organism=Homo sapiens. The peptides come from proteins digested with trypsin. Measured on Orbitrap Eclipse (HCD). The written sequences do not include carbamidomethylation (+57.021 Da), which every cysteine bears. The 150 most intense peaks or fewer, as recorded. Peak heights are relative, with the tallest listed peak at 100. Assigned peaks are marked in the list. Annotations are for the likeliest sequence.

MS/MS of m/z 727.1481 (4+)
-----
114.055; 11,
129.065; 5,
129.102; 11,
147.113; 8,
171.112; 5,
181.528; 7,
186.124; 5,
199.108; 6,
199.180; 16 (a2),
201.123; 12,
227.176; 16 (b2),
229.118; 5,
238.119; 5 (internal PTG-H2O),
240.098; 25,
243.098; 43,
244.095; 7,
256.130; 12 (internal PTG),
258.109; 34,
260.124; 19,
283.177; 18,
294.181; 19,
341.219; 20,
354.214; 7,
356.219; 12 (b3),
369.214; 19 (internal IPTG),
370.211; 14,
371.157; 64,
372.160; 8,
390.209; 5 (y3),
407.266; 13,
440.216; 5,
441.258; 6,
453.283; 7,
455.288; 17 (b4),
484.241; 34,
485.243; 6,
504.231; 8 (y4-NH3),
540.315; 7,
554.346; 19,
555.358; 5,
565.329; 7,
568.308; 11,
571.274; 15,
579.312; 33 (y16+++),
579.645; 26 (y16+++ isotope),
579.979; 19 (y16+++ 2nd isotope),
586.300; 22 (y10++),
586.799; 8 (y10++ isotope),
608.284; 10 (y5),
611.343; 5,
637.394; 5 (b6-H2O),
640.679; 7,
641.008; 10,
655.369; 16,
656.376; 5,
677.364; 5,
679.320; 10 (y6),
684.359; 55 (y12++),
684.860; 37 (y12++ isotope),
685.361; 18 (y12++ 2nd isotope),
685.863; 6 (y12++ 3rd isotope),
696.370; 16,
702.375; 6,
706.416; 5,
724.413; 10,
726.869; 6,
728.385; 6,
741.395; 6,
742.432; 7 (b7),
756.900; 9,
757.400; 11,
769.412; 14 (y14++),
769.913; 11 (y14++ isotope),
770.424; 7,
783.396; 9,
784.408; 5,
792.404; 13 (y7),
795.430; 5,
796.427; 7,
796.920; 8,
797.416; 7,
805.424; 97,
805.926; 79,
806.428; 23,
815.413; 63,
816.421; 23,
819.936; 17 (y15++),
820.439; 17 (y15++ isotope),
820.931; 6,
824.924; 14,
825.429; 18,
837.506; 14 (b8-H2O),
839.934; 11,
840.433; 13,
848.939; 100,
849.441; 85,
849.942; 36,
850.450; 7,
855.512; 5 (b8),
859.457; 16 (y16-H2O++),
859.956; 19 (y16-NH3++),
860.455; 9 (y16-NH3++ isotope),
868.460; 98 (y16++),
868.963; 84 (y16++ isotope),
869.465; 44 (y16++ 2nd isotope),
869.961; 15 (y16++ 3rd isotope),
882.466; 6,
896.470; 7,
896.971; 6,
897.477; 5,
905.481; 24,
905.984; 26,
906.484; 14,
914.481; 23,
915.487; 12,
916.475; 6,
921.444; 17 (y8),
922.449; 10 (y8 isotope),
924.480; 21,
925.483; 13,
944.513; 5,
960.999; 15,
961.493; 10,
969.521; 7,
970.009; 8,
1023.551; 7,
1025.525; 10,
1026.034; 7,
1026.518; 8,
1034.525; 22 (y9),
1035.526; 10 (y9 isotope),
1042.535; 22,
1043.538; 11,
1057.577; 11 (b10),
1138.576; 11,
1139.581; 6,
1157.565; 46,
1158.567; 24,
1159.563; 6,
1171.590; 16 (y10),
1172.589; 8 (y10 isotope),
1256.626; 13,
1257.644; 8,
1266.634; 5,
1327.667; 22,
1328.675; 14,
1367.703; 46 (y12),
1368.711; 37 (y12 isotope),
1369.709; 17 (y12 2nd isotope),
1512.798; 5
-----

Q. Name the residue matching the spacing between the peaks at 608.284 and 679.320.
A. Taking the difference yields 71.036, in agreement with alanine (A), residue mass 71.037.

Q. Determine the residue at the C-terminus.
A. Arginine, symbol R.

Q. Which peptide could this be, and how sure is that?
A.
1) LLEVVTSISDIPTGIPVHLELASMTNR - firm

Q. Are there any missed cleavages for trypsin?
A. Zero missed sites.

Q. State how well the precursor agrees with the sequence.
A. Calculated m/z: 727.1480; error: +0.1 ppm.

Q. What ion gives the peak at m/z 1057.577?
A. The peak at m/z 1057.577 is the ion b10, which here means the first 10 residues (LLEVVTSISD), charge 1+.

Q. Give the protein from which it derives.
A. ADP-dependent glucokinase (ADPGK, Q9BRR6), residues 278 to 304.